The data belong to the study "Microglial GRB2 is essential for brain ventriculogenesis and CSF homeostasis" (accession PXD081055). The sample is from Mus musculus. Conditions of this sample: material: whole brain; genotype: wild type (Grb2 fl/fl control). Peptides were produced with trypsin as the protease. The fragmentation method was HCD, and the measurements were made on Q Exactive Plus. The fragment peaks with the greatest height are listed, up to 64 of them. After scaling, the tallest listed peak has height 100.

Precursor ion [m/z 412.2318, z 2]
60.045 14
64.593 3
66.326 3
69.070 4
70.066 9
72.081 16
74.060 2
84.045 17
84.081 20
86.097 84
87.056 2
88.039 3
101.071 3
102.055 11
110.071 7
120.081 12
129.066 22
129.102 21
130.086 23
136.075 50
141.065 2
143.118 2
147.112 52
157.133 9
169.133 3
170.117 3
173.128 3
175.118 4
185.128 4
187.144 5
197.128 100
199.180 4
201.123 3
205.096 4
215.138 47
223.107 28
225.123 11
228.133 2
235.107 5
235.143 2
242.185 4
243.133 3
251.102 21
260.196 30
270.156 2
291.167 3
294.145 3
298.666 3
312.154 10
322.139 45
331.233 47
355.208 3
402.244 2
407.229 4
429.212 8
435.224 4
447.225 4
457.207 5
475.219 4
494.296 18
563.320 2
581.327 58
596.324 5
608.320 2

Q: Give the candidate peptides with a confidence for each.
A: EISYAIK
Certainty: 0.99

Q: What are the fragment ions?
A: 86.097 = L/I immonium, 581.327 = y5, 147.112 = y1, 136.075 = Y immonium, 215.138 = a2, 331.233 = y3, 322.139 = int. SYA, 260.196 = y2, 223.107 = int. SY-CO, 130.086 = y1-NH3, 129.102 = y1-H2O, 251.102 = int. SY, 84.081 = K-NH3 immonium, 494.296 = y4, 84.045 = E-H2O immonium, 60.045 = S immonium, 102.055 = a1, 225.123 = b2-H2O, 312.154 = b3-H2O, 157.133 = int. AI-CO, 235.107 = int. YA, 475.219 = b4-H2O, 185.128 = int. AI, 435.224 = int. ISYA, 242.185 = y2-H2O, 201.123 = int. IS, 291.167 = y5(2+), 243.133 = b2, 173.128 = int. IS-CO, 563.320 = y5-H2O

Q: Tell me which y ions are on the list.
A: y1, y2, y3, y4 and y5.

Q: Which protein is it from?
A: Dynamin-1 (Dnm1, P39053), residues 387 to 393; number of other genes with the same peptide: 2.

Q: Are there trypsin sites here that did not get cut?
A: Count: 0.

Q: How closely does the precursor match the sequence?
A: Taking 412.2316 as the calculated m/z, the error equals +0.4 ppm.